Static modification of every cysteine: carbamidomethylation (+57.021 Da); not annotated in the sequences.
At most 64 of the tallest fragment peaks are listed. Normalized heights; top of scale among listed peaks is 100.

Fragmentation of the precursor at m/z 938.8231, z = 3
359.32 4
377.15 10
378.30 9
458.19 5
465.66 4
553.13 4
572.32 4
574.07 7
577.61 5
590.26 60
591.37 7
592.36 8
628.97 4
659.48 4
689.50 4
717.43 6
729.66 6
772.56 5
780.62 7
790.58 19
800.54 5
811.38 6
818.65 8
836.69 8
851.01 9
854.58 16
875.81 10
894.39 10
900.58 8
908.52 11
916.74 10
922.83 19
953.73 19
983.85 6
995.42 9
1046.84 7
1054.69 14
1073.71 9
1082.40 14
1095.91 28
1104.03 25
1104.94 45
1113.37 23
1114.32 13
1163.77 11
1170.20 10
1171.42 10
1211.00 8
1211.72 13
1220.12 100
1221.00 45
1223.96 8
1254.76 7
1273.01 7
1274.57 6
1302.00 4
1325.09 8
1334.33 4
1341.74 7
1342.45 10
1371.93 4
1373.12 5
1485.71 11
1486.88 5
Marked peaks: none
Top hit: unidentified

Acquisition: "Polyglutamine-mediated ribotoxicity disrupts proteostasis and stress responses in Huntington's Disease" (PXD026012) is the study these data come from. Species listed for the study: Homo sapiens and Mus musculus. Sample conditions: method: CID, ion trap MS/MS peak list (MaxQuant). The digest was prepared with trypsin. Fragments were measured at unit resolution, so match them within 0.5 m/z.